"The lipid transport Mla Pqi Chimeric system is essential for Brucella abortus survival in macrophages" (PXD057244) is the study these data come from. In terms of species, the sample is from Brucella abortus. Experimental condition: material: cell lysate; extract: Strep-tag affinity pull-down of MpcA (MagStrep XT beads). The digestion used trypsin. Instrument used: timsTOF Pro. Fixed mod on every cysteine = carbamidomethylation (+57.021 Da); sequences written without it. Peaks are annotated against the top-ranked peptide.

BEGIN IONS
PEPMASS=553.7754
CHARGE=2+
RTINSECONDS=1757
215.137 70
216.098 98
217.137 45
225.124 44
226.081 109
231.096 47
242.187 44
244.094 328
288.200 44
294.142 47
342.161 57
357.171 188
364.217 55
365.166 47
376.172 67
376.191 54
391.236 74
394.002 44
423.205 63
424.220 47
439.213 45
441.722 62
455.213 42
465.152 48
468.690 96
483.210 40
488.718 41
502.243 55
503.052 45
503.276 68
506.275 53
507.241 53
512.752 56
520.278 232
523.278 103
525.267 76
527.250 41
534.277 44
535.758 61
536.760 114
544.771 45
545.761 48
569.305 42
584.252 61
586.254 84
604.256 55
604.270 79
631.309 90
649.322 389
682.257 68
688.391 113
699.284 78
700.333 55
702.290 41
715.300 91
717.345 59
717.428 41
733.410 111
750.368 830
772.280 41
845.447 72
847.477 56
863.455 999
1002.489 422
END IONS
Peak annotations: 215.137 is internal LT; 216.098 is a(2)+; 226.081 is b(2)-H2O+; 231.096 is internal TE; 242.187 is y(2)-H2O+; 244.094 is b(2)+; 357.171 is b(3)+; 391.236 is y(3)+; 520.278 is y(4)+; 544.771 is p-H2O++; 631.309 is y(5)-H2O+; 649.322 is y(5)+; 699.284 is b(6)-NH3+; 750.368 is y(6)+; 845.447 is y(7)-H2O+; 863.455 is y(7)+
Sequence: NELTEEMLK
Est. probability: 99%
Could also be: none close
Modified residues: none | Chemical formula: C46H79N11O18S | Error: +3.4 ppm | Share of listed intensity explained: 53% | Backbone bonds with an ion: 5 of 8 | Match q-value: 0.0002 | From protein: Peptidyl-prolyl cis-trans isomerase, hypothetical (BruAb1_0703, Q57E56) | Location: 72-80 | Taxon: Brucella abortus | Precursor neutral mass: 1105.536 Da | Order taken from the database: N1-E2, M7-K9